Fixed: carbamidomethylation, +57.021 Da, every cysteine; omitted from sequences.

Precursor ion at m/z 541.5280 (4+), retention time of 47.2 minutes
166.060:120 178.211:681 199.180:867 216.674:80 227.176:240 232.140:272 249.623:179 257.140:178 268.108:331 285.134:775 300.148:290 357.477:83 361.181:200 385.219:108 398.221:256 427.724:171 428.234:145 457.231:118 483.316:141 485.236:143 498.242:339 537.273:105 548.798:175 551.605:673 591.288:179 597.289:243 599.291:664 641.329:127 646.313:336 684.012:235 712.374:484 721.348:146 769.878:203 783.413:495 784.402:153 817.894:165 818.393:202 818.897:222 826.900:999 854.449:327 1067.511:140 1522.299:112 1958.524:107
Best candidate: LLFHPNCGQK[GG]AAITHEGR (very high)
Chemical formula: C93H147N31O27S
Mass error: +1.2 ppm
Share of listed intensity explained: 79%
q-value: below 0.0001
Source protein: Neuralized-like protein 4 (NEURL4, Q96JN8)
Observed mass: 2162.083 Da
Residues whose order the peaks leave open: P5-N6, G8-Q9, G17-R18
Annotated peaks:
  199.18 a2
  227.18 b2
  232.14 y2
  249.62 y4(2+)
  257.14 int(FH-28)
  285.13 int(FH)
  300.15 y5(2+)
  361.18 y3
  385.22 int(K[GG]AA)
  398.22 int(LFH)
  427.72 y8(2+)
  498.24 y4
  537.27 precursor-17(4+)
  548.80 y9(2+)
  551.61 y14(3+)
  597.29 y15(3+)
  599.29 y5
  641.33 y11(2+)
  646.31 y16(3+)
  684.01 y17(3+)
  712.37 y6
  721.35 y12(2+)
  783.41 y7
  817.89 y14-18(2+)
  818.39 y14-17(2+)
  818.90 y14-17(2+)+i
  826.90 y14(2+)
  854.45 y8
  1067.51 b9

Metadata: Species of origin: Homo sapiens. The sample: strain: HEK293T; material: cells; genotype: mysterin RING finger mutant (H4014N) overexpression; extract: K-ε-GG ubiquitin remnant peptide enrichment. The peptides come from proteins digested with trypsin. Spectra were recorded on Orbitrap Fusion Lumos using HCD fragmentation.